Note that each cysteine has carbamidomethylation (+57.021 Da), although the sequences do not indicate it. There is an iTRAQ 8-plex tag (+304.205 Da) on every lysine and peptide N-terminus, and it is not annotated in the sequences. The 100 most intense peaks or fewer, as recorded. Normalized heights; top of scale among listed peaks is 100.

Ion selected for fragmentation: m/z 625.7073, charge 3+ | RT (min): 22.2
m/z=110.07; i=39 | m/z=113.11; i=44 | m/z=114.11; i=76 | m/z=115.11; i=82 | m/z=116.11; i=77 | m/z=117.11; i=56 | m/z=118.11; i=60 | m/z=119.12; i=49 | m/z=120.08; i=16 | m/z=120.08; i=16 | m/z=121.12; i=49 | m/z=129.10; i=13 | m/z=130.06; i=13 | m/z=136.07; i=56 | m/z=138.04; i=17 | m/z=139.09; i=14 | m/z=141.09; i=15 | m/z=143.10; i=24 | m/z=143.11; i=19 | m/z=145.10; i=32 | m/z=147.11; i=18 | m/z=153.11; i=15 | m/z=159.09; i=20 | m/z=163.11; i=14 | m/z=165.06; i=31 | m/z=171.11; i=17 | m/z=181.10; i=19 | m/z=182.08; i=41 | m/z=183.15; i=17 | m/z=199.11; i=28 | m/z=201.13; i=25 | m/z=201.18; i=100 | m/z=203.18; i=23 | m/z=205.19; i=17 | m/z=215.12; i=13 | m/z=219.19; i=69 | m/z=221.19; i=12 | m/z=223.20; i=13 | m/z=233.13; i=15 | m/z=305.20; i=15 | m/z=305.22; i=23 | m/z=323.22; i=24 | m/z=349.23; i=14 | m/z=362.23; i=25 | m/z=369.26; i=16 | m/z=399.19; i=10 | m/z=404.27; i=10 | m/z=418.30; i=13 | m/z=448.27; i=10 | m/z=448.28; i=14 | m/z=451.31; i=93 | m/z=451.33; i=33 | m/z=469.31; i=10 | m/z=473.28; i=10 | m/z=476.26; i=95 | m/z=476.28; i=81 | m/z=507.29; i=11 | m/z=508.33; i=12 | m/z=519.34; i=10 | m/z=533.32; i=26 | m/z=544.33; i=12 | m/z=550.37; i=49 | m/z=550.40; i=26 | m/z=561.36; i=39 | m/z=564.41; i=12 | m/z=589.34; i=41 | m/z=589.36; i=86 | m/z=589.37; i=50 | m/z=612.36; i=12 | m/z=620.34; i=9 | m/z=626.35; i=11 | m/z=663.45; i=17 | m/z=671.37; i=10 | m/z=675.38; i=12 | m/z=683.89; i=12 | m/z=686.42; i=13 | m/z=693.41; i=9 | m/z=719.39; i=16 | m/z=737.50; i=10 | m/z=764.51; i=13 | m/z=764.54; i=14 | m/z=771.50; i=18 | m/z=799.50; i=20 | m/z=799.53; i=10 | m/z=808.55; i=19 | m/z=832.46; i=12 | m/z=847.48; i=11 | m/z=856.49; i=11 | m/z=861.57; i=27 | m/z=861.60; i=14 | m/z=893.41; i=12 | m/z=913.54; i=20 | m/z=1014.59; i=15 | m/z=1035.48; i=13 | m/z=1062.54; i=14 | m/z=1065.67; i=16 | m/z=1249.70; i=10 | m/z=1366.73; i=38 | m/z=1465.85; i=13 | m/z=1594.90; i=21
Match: GNLPLGGTPTIVK (99%)
Chemical formula: C71[13C]14H147N21[15N]2O23; Bonds covered: 10 of 12; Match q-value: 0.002
Labelled peaks: 451.31 is y1; 589.36 is b3; 115.11 is reporter; 476.28 is b2; 116.11 is reporter; 114.11 is reporter; 118.11 is reporter; 117.11 is reporter; 119.12 is reporter; 550.37 is y2; 113.11 is reporter; 561.36 is a3; 861.57 is y5; 362.23 is b1; 913.54 is b7; 799.50 is b5; 771.50 is a5; 1014.59 is b8; 448.28 is a2; 686.42 is b4; 764.51 is y4

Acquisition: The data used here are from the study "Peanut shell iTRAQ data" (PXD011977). This sample is of Arachis hypogaea origin. Experimental condition: run type: fraction series; material: shell; extract: high-pH reversed-phase peptide fraction; itraq channels: mixed treatment conditions. The proteins underwent trypsin digestion. Instrument of acquisition: TripleTOF 5600.